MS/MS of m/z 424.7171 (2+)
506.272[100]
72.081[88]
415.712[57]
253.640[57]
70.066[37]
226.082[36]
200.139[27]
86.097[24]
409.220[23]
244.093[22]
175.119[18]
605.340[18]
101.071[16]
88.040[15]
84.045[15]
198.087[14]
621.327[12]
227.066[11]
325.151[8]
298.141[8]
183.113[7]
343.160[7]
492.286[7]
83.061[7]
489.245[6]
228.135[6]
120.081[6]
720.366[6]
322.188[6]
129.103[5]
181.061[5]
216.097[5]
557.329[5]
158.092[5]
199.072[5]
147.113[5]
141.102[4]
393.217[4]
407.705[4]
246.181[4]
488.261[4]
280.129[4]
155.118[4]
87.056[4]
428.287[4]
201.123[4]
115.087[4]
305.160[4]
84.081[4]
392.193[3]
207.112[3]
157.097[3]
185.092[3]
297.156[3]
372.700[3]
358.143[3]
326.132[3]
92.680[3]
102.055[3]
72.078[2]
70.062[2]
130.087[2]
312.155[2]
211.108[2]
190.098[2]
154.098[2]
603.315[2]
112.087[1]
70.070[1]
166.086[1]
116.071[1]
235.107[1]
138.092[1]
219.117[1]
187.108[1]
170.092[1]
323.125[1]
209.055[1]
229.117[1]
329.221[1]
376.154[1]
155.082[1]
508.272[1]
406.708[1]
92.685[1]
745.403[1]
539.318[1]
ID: QDVPSFR, probability 99%
Modified residues: none | Theoretical neutral mass: 847.4188 Da | Mass error: +1.0 ppm | Intensity explained: 72% | Observed mass: 847.420 Da
Fragment matches: immonium P at 70.07; immonium V at 72.08; immonium Q-NH3 at 84.05; immonium D at 88.04; a1 at 101.07; immonium R-NH3 at 112.09; immonium F at 120.08; internal PS-CO at 157.10; y1-NH3 at 158.09; y1 at 175.12; internal PS at 185.09; internal SF-CO at 207.11; a2 at 216.10; b2-H2O at 226.08; b2-NH3 at 227.07; internal SF at 235.11; b2 at 244.09; y4++ at 253.64; y2-NH3 at 305.16; internal DVP at 312.16; y2 at 322.19; b3-H2O at 325.15; b3-NH3 at 326.13; b3 at 343.16; y3-NH3 at 392.19; y3 at 409.22; prec-H2O++ at 415.71; y4-H2O at 488.26; y4-NH3 at 489.25; y4 at 506.27; y5 at 605.34; y6 at 720.37

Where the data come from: The sample: method: data-dependent acquisition. Protease used: trypsin. Fragmentation: HCD.